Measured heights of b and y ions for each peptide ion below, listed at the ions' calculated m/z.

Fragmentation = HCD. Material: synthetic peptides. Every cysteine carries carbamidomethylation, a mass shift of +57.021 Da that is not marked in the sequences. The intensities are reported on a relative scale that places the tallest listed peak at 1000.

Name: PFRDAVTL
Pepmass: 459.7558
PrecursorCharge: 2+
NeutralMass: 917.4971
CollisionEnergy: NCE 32
peaks:
  686.362: 1000  # b6
  587.294: 730  # b5
  233.150: 560  # y2
  132.102: 410  # y1
  294.150: 270  # b5++
  787.410: 230  # b7
  516.257: 170  # b4
  821.452: 160  # y7
  258.632: 110  # b4++
  343.685: 90  # b6++
  394.208: 70  # b7++
  401.230: 60  # b3
  674.383: 60  # y6
  403.255: 20  # y4

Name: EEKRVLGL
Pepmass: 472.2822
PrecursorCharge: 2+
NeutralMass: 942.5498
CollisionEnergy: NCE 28
peaks:
  406.735: 1000  # b7++
  189.123: 903  # y2
  407.761: 694  # y7++
  685.472: 625  # y6
  132.102: 597  # y1
  812.462: 556  # b7
  343.240: 458  # y6++
  557.377: 458  # y5
  755.441: 264  # b6
  642.357: 222  # b5
  302.207: 194  # y3
  259.092: 153  # b2
  378.224: 153  # b6++

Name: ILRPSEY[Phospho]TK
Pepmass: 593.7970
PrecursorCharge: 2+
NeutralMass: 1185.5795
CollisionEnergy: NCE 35
peaks:
  383.277: 1000  # b3
  696.404: 960  # b6
  804.318: 700  # y6
  147.113: 520  # y1
  939.434: 460  # b7
  248.160: 340  # y2
  491.190: 270  # y3
  1040.481: 210  # b8
  537.255: 200  # y8++
  470.220: 150  # b7++
  227.175: 140  # b2
  480.713: 140  # y7++
  567.361: 110  # b5
  707.265: 100  # y5
  960.419: 90  # y7
  1073.503: 90  # y8
  620.233: 80  # y4
  402.662: 60  # y6++
  520.744: 40  # b8++
  480.329: 10  # b4

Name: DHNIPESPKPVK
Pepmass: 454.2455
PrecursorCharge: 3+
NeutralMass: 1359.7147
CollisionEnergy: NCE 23
peaks:
  441.258: 1000  # y8++
  480.220: 1000  # b4
  253.093: 800  # b2
  328.211: 600  # y6++
  367.136: 400  # b3
  554.822: 400  # y10++
  568.382: 400  # y5
  607.812: 400  # b11++
  706.315: 400  # b6
  881.509: 400  # y8
  147.113: 200  # y1
  284.694: 200  # y5++
  497.800: 200  # y9++
  655.414: 200  # y6

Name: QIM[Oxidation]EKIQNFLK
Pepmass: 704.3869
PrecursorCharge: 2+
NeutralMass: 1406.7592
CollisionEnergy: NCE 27
peaks:
  583.816: 1000  # y9++
  147.113: 706  # y1
  1166.624: 706  # y9
  762.451: 647  # y6
  260.197: 588  # y2
  1019.588: 529  # y8
  242.150: 471  # b2
  649.367: 471  # y5
  640.358: 353  # y10++
  631.334: 294  # b10++
  890.546: 294  # y7
  407.265: 235  # y3
  518.228: 235  # b4
  521.308: 235  # y4
  574.792: 235  # b9++
  389.185: 177  # b3
  887.466: 118  # b7
  759.407: 59  # b6
  1261.661: 59  # b10

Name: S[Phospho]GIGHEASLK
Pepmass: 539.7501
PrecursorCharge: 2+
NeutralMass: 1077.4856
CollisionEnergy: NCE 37
peaks:
  741.389: 1000  # y7
  147.113: 990  # y1
  547.309: 440  # y5
  371.198: 380  # y7++
  418.266: 340  # y4
  684.367: 330  # y6
  342.687: 240  # y6++
  260.197: 230  # y2
  347.229: 170  # y3
  338.111: 140  # b3
  427.740: 90  # y8++
  456.251: 50  # y9++
  225.027: 40  # b2
  661.234: 30  # b6
  732.271: 30  # b7
  819.303: 30  # b8
  854.473: 30  # y8
  911.495: 30  # y9
  532.192: 20  # b5

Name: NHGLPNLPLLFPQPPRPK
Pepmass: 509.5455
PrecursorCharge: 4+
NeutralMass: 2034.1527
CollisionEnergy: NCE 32
peaks:
  633.310: 1000  # b6
  594.372: 910  # y5
  819.484: 880  # y7
  422.215: 660  # b4
  645.390: 450  # y11++
  410.245: 350  # y7++
  746.394: 320  # b7
  966.552: 230  # y8
  483.780: 180  # y8++
  309.131: 170  # b3
  497.319: 160  # y4
  244.166: 150  # y2
  252.109: 140  # b2
  1079.636: 130  # y9
  297.690: 120  # y5++
  147.113: 110  # y1
  430.596: 90  # y11+++
  317.159: 80  # b6++
  260.137: 70  # b5++
  519.267: 70  # b5
  540.322: 70  # y9++
  373.701: 60  # b7++
  722.431: 60  # y6
  596.864: 50  # y10++
  249.163: 40  # y4++
  956.531: 30  # b9
  535.311: 20  # b10++
  818.454: 20  # b15++

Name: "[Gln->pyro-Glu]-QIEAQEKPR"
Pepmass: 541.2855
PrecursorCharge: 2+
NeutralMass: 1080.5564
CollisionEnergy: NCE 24
peaks:
  364.706: 1000  # y6++
  272.172: 990  # y2
  354.166: 550  # b3
  429.227: 480  # y7++
  400.267: 460  # y3
  529.309: 380  # y4
  425.203: 340  # b4
  657.368: 230  # y5
  225.123: 180  # b2
  553.262: 160  # b5
  682.304: 150  # b6
  329.188: 140  # y5++
  728.405: 130  # y6
  175.119: 70  # y1
  907.452: 10  # b8

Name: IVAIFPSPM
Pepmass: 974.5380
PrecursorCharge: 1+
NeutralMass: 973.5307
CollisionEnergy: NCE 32
peaks:
  431.196: 1000  # y4
  247.111: 950  # y2
  578.264: 510  # y5
  284.197: 420  # b3
  397.281: 360  # b4
  544.349: 190  # b5
  334.143: 100  # y3
  728.434: 90  # b7
  213.160: 60  # b2
  691.348: 50  # y6
  641.402: 40  # b6
  762.385: 20  # y7